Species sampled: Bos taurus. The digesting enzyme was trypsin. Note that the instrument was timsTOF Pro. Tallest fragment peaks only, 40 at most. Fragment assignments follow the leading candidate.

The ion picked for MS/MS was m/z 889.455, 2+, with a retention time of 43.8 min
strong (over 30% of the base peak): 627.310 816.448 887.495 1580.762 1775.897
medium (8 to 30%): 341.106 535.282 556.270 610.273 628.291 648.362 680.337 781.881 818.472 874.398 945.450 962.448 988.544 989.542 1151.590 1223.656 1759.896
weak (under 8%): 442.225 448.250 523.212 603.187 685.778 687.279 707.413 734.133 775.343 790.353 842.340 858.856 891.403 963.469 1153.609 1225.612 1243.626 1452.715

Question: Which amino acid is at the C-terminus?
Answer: Arginine (R)

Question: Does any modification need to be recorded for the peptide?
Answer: No.

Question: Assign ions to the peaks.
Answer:
mz,ion
448.25,y4
535.28,y5 +S
648.36,y6 +L
816.45,y8 +PA
887.50,y9 +A
988.54,y10 +T
1151.59,y11 +Y
556.27,b5
627.31,b6 +A
891.40,b8 +YT
962.45,b9 +A
1243.63,b12 +PAL
781.88,y15-NH3^2
610.27,b6-NH3
874.40,b8-NH3
945.45,b9-NH3
1225.61,b12-H2O
989.54,y10 13C

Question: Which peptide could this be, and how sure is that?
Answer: VVQNDAYTAPALSSSVR
Probability correct: 98%

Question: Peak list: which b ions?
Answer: b5, b6, b8, b9 and b12.